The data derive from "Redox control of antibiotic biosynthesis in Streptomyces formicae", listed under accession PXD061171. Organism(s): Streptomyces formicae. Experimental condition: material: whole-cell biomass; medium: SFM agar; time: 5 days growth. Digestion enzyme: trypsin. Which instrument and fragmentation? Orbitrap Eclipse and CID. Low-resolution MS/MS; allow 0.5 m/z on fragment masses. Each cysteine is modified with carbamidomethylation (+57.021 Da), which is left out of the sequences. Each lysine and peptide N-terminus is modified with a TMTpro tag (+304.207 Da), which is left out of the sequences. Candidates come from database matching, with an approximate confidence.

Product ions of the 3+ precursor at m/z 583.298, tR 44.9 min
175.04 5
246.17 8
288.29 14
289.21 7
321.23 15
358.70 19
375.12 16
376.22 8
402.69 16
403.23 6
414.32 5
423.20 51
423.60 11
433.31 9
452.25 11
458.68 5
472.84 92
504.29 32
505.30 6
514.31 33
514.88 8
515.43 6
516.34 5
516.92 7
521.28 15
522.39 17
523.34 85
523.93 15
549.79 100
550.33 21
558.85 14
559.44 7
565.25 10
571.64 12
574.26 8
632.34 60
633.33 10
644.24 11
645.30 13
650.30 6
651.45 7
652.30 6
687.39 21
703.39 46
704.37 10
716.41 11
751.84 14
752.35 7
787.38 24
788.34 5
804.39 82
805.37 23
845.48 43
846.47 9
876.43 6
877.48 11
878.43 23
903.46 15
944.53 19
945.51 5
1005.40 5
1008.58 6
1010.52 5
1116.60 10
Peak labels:
175.04 → y1
246.17 → y2
358.70 → b5++
375.12 → y3
402.69 → y7++
423.20 → b6++
433.31 → b2
452.25 → y8++
472.84 → b7++
504.29 → y4
505.30 → y4 isotope
514.31 → b8-H2O++
516.92 → y9++
523.34 → b8++
549.79 → b9-H2O++
558.85 → b9++
632.34 → y5
633.33 → y5 isotope
703.39 → y6
704.37 → y6 isotope
716.41 → b5
751.84 → b12++
787.38 → b13++ or y7-NH3
804.39 → y7
805.37 → y7 isotope
845.48 → b6
846.47 → b6 isotope
903.46 → y8
944.53 → b7
945.51 → b7 isotope
1116.60 → b9
Peptide call: AGPGEEVTAQEEAR (very high)
Modifications: only the fixed ones
Chemical formula: C66[13C]7H119N19[15N]2O28
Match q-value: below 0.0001
Observed mass: 1746.872 Da
Order not fixed by the main ion series: A1-G2, P3-E5